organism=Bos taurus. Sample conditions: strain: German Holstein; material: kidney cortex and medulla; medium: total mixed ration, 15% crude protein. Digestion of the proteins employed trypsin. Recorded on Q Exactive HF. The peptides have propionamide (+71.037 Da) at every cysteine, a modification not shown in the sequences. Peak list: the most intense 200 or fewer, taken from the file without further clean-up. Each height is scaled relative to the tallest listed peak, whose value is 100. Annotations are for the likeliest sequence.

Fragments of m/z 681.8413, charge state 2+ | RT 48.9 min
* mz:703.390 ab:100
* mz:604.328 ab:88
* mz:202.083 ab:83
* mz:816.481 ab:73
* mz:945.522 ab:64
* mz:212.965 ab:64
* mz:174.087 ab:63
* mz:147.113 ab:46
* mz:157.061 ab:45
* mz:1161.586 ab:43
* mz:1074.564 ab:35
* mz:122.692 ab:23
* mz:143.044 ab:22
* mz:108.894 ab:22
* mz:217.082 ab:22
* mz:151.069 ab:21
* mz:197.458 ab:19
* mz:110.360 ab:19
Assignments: y1 +K at 147.113; y5 at 604.328; y6 +V at 703.390; y7 +L at 816.481; y8 +E at 945.522; y9 +E at 1074.564; y10 +S at 1161.586; b2 +NS at 202.083; a2 at 174.087; internal-SE at 217.082
Sequences that fit:
1. NSSEELVSQLEK (prob. 0.99)
Molecular formula: C56H95N15O24; Monoisotopic mass: 1361.6674 Da; Protein match: ATP-binding cassette sub-family C member 6 (ABCC6, G5E626); Position in protein: 243-254; Organism: Bos taurus; Neutral mass: 1361.668 Da; Order taken from the database: N1-S2, S8-E11